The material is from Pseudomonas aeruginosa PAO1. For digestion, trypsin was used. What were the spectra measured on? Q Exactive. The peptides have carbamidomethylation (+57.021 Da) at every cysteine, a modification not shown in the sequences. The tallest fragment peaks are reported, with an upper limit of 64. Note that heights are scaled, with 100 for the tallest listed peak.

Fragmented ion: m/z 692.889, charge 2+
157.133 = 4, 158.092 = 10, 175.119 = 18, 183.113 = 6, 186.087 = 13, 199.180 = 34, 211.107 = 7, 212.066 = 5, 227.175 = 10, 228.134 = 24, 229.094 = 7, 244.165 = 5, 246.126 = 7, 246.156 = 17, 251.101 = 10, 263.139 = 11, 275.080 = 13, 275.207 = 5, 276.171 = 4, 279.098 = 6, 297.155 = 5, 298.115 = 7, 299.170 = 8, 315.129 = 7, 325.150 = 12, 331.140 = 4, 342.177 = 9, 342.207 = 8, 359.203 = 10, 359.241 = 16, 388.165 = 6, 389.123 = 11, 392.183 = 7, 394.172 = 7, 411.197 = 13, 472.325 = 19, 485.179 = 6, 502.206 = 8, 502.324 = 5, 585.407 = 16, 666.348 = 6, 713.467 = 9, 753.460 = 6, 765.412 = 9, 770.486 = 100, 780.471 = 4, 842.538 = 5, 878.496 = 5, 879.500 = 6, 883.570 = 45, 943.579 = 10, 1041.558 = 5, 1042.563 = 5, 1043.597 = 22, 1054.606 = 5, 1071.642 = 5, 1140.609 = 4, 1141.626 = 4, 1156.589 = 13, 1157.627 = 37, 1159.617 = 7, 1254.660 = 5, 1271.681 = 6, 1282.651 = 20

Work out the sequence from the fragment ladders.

The 2+ precursor ion, m/z 692.889, has neutral mass 1383.763 Da.

y ladder, read from the C-terminal end, beginning with water plus a proton (19.018):
y1 175.119: +156.101 = R
y2 246.156: +71.037 = A
y3 359.241: +113.085 = L/I
y4 472.325: +113.084 = L/I
y5 585.407: +113.082 = L/I
y6 713.467: +128.060 = Q
y7 770.486: +57.019 = G
y8 883.570: +113.084 = L/I
y9 1043.597: +160.027 = C(+57.02)
y11 1271.681: +228.084 = maybe M + P, or N + N; order not shown
Subtracting the last y ion from MH+: 113.09 = L/I

Beginning at a proton (1.007), read the b ions from the N-terminus:
b2 228.134: +227.127 = maybe A + R, or L/I + N, or Q + V; order not shown
b3 342.177: +114.043 = N
b4 502.206: +160.029 = C(+57.02)

Joining the ladders at b 228.134 and y 1271.681: 114.04 = N

INNCIGQILLAR matches; calculated mass 1383.766 Da. These steps cannot tell L from I.

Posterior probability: 99%
Peak annotations: 175.119 is y1+ | 246.156 is y2+ | 359.241 is y3+ | 472.325 is y4+ | 585.407 is y5+ | 713.467 is y6+ | 770.486 is y7+ | 883.570 is y8+ | 1043.597 is y9+ | 1271.681 is y11+ | 228.134 is b2+ | 342.177 is b3+ | 502.206 is b4+ | 158.092 is y1-NH3+ | 753.460 is y7-NH3+ | 1140.609 is y10-NH3+ | 1254.660 is y11-NH3+ | 211.107 is b2-NH3+ | 325.150 is b3-NH3+ | 485.179 is b4-NH3+ | 186.087 is int GQ | 229.094 is int NN | 275.080 is int NC | 299.170 is int IGQ | 331.140 is int CIG | 388.165 is int NCI | 389.123 is int NNC
Likely interfering peptide: LIDYLVDEFKK [z=2] - 227.175 is b2+ | 275.207 is y2+ | 666.348 is y5+ | 765.412 is y6+ | 878.496 is y7+ | 1041.558 is y8+ | 1156.589 is y9+